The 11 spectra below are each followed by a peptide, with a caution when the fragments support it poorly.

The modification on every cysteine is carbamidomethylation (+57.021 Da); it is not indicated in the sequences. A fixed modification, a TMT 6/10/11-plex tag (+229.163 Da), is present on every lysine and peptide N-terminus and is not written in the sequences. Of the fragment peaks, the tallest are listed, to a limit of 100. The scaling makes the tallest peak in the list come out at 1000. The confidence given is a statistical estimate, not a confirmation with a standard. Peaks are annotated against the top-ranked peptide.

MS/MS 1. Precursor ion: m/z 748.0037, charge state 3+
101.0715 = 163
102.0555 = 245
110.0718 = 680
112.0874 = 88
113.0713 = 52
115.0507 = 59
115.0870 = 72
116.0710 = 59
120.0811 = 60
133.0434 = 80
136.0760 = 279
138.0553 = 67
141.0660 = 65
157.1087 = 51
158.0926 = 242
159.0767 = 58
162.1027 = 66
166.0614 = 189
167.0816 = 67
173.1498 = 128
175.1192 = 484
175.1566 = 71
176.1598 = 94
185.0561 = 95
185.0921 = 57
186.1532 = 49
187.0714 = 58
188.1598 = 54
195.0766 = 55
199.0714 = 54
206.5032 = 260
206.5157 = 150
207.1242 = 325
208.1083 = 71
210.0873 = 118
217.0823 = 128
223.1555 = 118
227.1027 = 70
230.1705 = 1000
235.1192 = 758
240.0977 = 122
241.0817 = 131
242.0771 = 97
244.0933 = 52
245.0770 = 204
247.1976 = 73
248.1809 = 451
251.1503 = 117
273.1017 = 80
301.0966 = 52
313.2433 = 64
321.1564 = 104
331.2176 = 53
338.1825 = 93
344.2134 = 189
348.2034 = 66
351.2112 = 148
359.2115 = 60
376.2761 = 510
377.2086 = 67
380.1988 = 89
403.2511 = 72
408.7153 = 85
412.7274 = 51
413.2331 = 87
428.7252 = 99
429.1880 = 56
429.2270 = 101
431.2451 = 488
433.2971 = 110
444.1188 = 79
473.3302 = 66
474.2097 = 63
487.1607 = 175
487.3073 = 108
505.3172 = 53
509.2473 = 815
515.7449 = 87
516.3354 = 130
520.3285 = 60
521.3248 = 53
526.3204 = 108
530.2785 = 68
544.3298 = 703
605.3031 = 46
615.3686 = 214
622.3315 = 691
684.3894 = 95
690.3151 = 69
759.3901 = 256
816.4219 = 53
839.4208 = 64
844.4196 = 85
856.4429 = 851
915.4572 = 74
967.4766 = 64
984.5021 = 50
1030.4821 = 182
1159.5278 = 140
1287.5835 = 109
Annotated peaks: y1 +R at 175.1192; y2 +Y at 338.1825; y4 +GN at 509.2473; y5 +I at 622.3315; y6 +H at 759.3901; y6++ at 380.1988; y7 +P at 856.4429; y7++ at 428.7252; y8 +Q at 984.5021; b1 +N at 344.2134; b2 +S at 431.2451; b3 +I at 544.3298; b4 +A at 615.3686; y1-H2O at 157.1087; y1-NH3 at 158.0926; y2-NH3 at 321.1564; y5-NH3 at 605.3031; y7-NH3 at 839.4208; y8-NH3 at 967.4766; b2-H2O at 413.2331; b3-H2O at 526.3204; b5-H3PO4 at 684.3894; b6-H3PO4 at 844.4196; b7-H3PO4 at 915.4572; b8-H3PO4 at 1030.4821; b9-H3PO4 at 1159.5278; b10-H3PO4 at 1287.5835; a2 at 403.2511; a3 at 516.3354; internal AD-CO at 159.0767; internal AD at 187.0714; internal PH-CO at 207.1242; internal DE-CO at 217.0823; internal HI-CO at 223.1555; internal PH at 235.1192; internal DE at 245.0770; internal HI at 251.1503; internal PHI at 348.2034; immonium Q at 101.0715; immonium E at 102.0555; immonium H at 110.0718; immonium R-NH3 at 112.0874; immonium C(cam) at 133.0434; immonium Y at 136.0760; whole tag at 230.1705; y7++ isotope at 429.2270
Proposed peptide: NSIAS[+79.9663]CADEQPHIGNYR isolated at M+1
Conf.: high
Bond coverage: 11 of 16; From protein: MAP/microtubule affinity-regulating kinase 3 (MARK3, P27448)

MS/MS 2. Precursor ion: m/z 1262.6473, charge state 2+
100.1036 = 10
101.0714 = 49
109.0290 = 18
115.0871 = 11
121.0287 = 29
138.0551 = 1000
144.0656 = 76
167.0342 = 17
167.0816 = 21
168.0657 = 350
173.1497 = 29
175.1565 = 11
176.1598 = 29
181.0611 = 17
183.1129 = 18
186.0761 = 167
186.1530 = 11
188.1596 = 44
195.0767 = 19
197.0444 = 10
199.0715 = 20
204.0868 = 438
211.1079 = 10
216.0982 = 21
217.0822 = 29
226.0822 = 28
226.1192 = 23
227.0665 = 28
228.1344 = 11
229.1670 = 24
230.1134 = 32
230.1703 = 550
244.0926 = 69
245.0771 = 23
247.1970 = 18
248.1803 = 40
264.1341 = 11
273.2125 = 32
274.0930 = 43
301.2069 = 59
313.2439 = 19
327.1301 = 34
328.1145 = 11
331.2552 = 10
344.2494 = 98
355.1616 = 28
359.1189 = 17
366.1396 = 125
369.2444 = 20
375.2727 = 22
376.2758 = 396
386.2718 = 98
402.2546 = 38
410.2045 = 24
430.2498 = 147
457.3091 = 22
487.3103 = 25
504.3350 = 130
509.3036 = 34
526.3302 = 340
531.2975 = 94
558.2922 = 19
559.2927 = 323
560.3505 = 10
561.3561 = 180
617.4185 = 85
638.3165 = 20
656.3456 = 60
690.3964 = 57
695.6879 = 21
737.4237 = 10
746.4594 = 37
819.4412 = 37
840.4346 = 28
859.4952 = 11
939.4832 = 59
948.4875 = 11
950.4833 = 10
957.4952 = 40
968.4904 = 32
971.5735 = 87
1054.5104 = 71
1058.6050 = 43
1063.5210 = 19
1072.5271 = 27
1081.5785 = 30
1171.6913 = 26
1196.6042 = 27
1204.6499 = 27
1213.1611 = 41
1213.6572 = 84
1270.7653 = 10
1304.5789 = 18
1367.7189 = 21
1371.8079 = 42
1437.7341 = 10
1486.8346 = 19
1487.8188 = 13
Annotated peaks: -
Proposed peptide: no confident match

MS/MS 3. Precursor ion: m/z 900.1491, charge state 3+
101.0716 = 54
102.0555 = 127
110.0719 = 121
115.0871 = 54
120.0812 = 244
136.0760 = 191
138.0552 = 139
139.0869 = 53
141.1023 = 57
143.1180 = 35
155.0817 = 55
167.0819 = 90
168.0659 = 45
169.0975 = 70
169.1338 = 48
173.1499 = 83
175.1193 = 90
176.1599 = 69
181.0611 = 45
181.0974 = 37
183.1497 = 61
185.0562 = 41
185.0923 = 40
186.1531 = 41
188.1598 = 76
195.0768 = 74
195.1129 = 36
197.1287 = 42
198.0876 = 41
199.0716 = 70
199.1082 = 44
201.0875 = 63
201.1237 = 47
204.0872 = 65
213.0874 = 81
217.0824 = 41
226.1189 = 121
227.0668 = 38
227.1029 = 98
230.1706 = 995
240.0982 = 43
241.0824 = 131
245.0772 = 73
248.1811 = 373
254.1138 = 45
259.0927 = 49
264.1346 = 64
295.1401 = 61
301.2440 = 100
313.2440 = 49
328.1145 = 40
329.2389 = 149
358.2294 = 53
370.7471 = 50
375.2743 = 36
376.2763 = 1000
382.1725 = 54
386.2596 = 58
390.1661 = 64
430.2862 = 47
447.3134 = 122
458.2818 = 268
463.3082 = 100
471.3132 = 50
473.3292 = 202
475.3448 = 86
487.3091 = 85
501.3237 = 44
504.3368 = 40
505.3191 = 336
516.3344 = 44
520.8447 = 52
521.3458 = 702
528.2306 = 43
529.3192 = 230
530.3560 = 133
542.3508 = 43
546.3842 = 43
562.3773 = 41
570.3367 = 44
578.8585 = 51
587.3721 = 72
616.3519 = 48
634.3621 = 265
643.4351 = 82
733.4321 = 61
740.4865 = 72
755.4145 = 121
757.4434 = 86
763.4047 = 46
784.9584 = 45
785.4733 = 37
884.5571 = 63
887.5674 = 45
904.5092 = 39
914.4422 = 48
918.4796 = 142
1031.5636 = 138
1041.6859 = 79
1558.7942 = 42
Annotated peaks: y1 +K at 376.2763; y2 +A at 447.3134; y6++ at 570.3367; b1 +V at 329.2389; b2 +E at 458.2818; b3 +A at 529.3192; b5 +PE at 755.4145; b6 +Y at 918.4796; b7 +I at 1031.5636; b12 at 1558.7942; y3-H3PO4 at 516.3344; y4-H3PO4 at 587.3721; y6-H3PO4 at 1041.6859; y6-H3PO4++ at 521.3458; y7-H3PO4++ at 578.8585; y11-H3PO4++ at 784.9584; a1 at 301.2440; a2 at 430.2862; a3 at 501.3237; internal DDP at 328.1145; internal PEY at 390.1661; internal PISDD at 528.2306; immonium E at 102.0555; immonium Y at 136.0760; whole tag at 230.1706; y11-H3PO4++ isotope at 785.4733
Proposed peptide: VEAPEYIPISDDPKAS[+79.9663]AK isolated at M+1
Conf.: high
Bond coverage: 9 of 17; From protein: Lysine-rich nucleolar protein 1 (KNOP1, Q1ED39)

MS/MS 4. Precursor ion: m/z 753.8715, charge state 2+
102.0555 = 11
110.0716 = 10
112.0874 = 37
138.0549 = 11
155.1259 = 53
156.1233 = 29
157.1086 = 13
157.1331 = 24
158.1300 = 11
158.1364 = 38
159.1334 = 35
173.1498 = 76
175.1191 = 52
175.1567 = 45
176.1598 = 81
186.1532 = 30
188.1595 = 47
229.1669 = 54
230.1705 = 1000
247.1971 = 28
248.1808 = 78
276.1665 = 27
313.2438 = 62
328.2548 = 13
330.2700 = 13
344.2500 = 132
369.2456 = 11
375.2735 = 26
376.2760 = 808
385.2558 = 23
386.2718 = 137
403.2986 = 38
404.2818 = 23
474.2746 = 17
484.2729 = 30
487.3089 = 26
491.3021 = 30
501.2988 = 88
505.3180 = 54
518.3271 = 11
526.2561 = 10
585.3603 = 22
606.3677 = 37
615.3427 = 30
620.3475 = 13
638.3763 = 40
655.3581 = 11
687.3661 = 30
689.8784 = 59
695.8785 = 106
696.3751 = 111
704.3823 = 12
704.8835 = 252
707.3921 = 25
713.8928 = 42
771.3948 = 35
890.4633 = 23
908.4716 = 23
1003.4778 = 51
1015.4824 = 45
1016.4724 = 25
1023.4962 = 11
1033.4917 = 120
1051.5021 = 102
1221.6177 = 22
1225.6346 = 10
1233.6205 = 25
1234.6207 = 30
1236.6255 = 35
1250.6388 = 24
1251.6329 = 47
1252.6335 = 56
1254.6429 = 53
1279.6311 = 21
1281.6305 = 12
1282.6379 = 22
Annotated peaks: y1 +K at 376.2760; y2 +D at 491.3021; y3 +F at 638.3763; b1 +R at 386.2718; b2 +D at 501.2988; b3 +N at 615.3427; y2-NH3 at 474.2746; y4-H3PO4 at 707.3921; y6-H3PO4 at 908.4716; y7-H3PO4 at 1023.4962; b2-NH3 at 484.2729; b5-H3PO4 at 771.3948; b7-H3PO4 at 1033.4917; precursor-H3PO4++ at 704.8835; immonium R-NH3 at 112.0874; whole tag at 230.1705
Proposed peptide: RDNSS[+79.9663]FDK
Conf.: medium
Runners-up: RDNS[+79.9663]SFDK - very low
From protein: R3H domain-containing protein 1 (R3HDM1, Q15032)

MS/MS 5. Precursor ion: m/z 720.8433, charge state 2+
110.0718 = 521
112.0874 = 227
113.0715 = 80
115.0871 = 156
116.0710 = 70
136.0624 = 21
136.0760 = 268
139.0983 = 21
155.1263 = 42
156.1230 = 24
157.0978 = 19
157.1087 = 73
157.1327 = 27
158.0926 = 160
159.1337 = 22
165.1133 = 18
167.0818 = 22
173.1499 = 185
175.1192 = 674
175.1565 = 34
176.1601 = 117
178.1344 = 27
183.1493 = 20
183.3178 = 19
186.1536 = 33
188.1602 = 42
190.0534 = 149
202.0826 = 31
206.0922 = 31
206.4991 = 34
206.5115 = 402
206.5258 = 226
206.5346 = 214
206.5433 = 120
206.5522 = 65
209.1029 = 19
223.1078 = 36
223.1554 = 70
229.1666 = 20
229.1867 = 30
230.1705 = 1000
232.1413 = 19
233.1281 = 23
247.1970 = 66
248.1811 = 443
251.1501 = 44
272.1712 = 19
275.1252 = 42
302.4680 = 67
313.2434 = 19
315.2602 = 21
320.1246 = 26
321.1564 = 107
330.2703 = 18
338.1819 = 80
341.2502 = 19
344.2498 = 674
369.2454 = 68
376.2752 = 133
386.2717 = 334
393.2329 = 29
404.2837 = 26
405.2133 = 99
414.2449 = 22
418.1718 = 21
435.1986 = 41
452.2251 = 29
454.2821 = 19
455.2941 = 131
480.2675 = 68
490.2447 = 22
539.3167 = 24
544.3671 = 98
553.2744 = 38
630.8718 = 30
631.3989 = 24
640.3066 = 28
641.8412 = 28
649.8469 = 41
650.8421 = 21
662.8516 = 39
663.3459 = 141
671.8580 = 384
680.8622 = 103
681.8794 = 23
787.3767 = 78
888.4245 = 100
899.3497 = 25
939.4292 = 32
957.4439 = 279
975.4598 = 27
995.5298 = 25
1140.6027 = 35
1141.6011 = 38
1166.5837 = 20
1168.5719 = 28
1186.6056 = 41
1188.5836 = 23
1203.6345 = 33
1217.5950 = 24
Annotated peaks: y1 +R at 175.1192; y2 +Y at 338.1819; y3 +N at 452.2251; y5 +ST at 640.3066; y6 +F at 787.3767; b1 +R at 386.2717; b2 +S[+79.9663] at 553.2744; b5 +TFS at 888.4245; y1-H2O at 157.1087; y1-NH3 at 158.0926; y2-NH3 at 321.1564; y3-NH3 at 435.1986; y8-H3PO4 at 957.4439; b2-H3PO4 at 455.2941; precursor-H3PO4++ at 671.8580; immonium R-NH3 at 112.0874; immonium Y at 136.0760; whole tag at 230.1705
Proposed peptide: RS[+79.9663]TFSTNYR
Conf.: fairly high
Runners-up: RST[+79.9663]FSTNYR - very low
Precursor mass error: -2.8 ppm; Bond coverage: 8 of 8; From protein: Keratin, type I cytoskeletal 18 (KRT18, P05783)

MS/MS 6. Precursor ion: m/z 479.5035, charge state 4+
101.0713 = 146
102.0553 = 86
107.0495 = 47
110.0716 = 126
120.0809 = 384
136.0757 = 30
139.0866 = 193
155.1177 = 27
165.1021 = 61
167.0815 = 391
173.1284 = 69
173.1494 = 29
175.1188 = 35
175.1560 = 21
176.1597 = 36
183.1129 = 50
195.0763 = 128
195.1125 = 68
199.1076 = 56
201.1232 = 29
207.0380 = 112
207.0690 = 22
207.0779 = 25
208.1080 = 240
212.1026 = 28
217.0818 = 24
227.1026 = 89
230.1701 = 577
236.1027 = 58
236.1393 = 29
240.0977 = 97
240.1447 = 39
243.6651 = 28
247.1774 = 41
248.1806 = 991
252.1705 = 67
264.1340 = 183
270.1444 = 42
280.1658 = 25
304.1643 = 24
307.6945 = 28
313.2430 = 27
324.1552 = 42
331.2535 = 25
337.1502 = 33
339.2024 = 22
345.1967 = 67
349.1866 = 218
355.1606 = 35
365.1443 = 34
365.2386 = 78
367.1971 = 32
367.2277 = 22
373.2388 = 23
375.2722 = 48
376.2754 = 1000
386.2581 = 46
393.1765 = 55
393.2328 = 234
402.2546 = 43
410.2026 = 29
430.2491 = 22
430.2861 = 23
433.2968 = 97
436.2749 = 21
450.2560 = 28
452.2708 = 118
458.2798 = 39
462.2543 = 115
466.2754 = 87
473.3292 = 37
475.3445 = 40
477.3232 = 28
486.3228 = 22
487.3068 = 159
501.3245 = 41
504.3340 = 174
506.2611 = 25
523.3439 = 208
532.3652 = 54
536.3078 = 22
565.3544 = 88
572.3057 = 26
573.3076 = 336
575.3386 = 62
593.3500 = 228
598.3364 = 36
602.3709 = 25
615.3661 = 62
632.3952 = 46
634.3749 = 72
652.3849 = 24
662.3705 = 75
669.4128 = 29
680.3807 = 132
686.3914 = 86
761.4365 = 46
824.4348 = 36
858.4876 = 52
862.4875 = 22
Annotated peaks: y1 +K at 376.2754; y2 +Q at 504.3340; y3 +Q at 632.3952; y4 +E at 761.4365; y5 +P at 858.4876; b1 +Y at 393.2328; b3 +SI at 593.3500; b4 +S at 680.3807; y2-H2O at 486.3228; y2-NH3 at 487.3068; y3-NH3 at 615.3661; b2-H2O at 462.2543; b3-H2O at 575.3386; b4-H2O at 662.3705; b6-H3PO4 at 862.4875; a1 at 365.2386; a2 at 452.2708; a3 at 565.3544; a4 at 652.3849; internal PPE at 324.1552; internal PEQ-H2O at 337.1502; internal PEQ at 355.1606; immonium Q at 101.0713; immonium E at 102.0553; immonium Y at 136.0757; whole tag at 230.1701
Proposed peptide: YSISLS[+79.9663]PPEQQK
Conf.: high
Precursor mass error: -2.9 ppm; Bond coverage: 8 of 11; From protein: Arf-GAP with coiled-coil, ANK repeat and PH domain-containing protein 2 (ACAP2, Q15057)

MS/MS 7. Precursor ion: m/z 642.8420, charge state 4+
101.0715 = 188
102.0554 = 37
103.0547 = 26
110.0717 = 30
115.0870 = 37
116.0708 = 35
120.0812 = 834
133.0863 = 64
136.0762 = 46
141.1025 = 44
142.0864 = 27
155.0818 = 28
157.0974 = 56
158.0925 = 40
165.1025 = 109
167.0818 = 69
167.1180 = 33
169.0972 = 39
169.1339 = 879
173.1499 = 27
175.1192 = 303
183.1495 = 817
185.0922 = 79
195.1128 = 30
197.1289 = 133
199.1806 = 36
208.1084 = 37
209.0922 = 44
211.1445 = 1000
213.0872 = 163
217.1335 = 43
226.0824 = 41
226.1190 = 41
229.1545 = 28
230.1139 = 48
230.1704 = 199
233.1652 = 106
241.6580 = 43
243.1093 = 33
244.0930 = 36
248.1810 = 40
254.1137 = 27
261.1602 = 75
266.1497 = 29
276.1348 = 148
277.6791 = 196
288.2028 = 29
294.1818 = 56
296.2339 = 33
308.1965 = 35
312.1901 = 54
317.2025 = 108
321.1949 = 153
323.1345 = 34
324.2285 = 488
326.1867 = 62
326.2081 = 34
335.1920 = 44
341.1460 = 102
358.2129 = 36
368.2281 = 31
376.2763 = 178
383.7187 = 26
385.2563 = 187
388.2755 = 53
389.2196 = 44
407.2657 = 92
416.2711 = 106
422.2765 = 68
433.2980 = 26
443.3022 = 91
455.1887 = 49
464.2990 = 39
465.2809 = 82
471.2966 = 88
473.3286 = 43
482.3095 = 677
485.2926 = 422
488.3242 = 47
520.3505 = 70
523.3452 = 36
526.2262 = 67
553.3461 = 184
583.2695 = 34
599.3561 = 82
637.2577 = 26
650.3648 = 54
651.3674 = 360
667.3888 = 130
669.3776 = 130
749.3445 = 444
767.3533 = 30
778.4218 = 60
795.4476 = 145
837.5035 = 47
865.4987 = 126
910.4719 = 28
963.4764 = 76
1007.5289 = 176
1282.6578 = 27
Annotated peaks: y1 +R at 175.1192; y2 +I at 288.2028; y3 +P at 385.2563; y4 +P at 482.3095; y4++ at 241.6580; y5 +A at 553.3461; y6 +N at 667.3888; y7 +Q at 795.4476; y8 +D at 910.4719; y9 +P at 1007.5289; y11 +FQ at 1282.6578; b1 +S at 317.2025; b2 +V at 416.2711; b3 +S[+79.9663] at 583.2695; b5 +PS at 767.3533; b7 +PV at 963.4764; y1-NH3 at 158.0925; y3-NH3 at 368.2281; y4-H2O at 464.2990; y4-NH3 at 465.2809; y6-NH3 at 650.3648; y7-NH3 at 778.4218; b3-H3PO4 at 485.2926; b5-H3PO4 at 669.3776; b5-H2O at 749.3445; b7-H3PO4 at 865.4987; a2 at 388.2755; internal APP at 266.1497; internal PVP at 294.1818; internal PPI at 308.1965; internal PLL at 324.2285; internal QPD at 341.1460; internal LFQ at 389.2196; internal PVPL at 407.2657; internal PDQN at 455.1887; internal PLLF at 471.2966; internal PVPLL at 520.3505; internal PDQNA at 526.2262; internal PLLFQ at 599.3561; immonium Q at 101.0715; immonium F at 120.0812; whole tag at 230.1704
Proposed peptide: SVS[+79.9663]PSPVPLLFQPDQNAPPIR
Conf.: high
Precursor mass error: +1.4 ppm; Bond coverage: 15 of 20

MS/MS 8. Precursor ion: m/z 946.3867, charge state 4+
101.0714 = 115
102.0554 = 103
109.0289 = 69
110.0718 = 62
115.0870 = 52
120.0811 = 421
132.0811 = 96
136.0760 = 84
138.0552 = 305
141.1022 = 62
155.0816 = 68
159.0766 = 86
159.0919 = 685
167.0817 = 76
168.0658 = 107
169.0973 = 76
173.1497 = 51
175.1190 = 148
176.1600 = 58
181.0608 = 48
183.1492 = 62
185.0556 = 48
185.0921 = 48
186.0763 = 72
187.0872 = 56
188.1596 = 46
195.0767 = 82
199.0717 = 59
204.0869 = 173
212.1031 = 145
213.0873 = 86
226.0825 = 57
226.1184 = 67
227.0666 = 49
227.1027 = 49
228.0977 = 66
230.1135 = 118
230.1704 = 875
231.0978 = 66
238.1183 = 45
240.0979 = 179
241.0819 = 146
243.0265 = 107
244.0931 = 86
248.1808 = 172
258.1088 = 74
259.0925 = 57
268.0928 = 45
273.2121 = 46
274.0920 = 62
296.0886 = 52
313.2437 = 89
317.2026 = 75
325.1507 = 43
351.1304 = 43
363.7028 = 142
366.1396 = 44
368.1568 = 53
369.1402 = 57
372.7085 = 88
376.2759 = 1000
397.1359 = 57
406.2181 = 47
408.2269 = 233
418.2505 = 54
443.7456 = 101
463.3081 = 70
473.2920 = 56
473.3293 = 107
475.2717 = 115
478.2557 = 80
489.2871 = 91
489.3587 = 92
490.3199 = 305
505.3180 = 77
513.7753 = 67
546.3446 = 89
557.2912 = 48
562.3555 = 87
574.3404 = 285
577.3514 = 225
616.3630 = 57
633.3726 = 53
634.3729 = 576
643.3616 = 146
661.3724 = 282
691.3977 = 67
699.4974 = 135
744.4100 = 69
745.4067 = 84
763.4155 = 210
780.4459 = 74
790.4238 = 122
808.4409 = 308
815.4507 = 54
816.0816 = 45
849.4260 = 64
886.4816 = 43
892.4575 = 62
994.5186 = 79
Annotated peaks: -
Proposed peptide: no reliable match

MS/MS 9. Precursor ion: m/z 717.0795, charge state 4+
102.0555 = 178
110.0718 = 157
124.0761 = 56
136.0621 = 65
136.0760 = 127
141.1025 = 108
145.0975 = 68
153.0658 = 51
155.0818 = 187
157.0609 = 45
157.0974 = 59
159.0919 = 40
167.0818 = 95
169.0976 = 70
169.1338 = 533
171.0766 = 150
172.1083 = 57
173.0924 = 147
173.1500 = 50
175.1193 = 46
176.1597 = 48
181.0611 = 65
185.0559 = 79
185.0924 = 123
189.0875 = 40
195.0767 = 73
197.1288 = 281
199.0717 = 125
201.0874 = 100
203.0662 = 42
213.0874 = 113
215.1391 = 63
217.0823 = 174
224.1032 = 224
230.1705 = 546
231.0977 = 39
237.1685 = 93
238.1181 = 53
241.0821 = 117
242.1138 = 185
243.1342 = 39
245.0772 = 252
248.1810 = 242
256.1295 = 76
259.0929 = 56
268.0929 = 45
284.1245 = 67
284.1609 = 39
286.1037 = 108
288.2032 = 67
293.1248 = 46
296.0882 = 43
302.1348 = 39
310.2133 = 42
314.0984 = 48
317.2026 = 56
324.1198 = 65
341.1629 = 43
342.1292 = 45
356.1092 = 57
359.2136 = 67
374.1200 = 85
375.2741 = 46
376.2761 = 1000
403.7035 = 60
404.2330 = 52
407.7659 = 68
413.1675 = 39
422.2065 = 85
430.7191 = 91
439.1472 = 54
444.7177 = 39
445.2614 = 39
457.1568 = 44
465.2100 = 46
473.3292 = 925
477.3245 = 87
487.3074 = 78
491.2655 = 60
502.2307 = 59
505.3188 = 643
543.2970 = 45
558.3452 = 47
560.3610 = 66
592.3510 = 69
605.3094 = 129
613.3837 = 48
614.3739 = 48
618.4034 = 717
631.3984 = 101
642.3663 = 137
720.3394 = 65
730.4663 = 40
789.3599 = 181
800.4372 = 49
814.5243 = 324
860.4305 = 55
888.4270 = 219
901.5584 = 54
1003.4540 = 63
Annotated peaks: -
Proposed peptide: unassigned

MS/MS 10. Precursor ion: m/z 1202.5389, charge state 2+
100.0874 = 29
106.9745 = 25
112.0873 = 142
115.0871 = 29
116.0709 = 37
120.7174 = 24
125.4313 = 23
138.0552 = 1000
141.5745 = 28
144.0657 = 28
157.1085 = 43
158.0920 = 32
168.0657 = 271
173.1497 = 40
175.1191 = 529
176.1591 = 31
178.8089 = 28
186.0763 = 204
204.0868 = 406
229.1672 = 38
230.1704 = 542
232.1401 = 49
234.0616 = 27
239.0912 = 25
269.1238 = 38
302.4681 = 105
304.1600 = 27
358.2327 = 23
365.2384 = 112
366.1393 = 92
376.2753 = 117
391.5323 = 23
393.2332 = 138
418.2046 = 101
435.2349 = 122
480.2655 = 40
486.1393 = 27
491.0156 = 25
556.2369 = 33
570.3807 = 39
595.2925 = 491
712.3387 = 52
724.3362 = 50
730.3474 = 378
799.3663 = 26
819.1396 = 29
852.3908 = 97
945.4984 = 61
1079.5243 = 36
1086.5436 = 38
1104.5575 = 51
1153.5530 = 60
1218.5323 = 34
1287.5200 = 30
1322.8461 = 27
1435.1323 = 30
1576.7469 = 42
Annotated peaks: y1 +R at 175.1191; y2 +E at 304.1600; y3 +N at 418.2046; y6 +PSQ at 730.3474; b1 +Y at 393.2332; b2 +S at 480.2655; b3 +D at 595.2925; b4 +E at 724.3362; b5 +Q at 852.3908; b7 +LN at 1079.5243; y1-H2O at 157.1085; y1-NH3 at 158.0920; y6-H2O at 712.3387; y7-H3PO4 at 799.3663; b12-H3PO4 at 1576.7469; a1 at 365.2384; precursor-H3PO4++ at 1153.5530; internal PSQNE at 556.2369; immonium R-NH3 at 112.0873; whole tag at 230.1704
Proposed peptide: YSDEQLNSGRQS[+79.9663]PSQNER
Conf.: high
Precursor mass error: -0.9 ppm; Bond coverage: 10 of 17; From protein: Adenomatous polyposis coli protein (APC, P25054)

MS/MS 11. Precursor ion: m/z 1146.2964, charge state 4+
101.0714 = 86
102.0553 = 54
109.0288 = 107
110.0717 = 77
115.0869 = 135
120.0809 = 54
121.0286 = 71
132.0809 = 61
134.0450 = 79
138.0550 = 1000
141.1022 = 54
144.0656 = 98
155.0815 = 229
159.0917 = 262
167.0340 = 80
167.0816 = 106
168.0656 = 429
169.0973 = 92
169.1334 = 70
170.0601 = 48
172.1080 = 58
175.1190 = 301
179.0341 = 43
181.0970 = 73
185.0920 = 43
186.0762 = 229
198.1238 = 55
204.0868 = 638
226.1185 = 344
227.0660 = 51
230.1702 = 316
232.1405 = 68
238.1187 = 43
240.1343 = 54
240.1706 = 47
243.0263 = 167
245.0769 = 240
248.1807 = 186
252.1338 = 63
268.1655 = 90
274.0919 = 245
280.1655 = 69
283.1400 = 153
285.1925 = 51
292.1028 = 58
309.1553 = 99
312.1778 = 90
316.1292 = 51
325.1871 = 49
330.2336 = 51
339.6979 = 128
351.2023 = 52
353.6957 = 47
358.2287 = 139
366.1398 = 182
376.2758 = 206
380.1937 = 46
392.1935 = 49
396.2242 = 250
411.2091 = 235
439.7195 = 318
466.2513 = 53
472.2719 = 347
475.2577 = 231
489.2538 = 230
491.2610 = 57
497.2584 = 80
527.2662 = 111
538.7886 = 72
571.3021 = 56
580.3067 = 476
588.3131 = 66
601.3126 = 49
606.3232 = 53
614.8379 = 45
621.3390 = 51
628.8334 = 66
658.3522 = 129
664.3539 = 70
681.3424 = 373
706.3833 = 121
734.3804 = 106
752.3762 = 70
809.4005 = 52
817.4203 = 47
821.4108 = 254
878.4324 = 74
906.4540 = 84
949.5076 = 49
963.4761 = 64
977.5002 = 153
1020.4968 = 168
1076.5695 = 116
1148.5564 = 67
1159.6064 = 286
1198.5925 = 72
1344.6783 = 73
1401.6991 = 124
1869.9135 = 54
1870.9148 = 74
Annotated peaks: -
Proposed peptide: unassigned

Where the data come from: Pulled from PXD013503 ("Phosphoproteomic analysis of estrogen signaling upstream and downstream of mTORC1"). Species: Homo sapiens. The spectra were recorded on Q Exactive.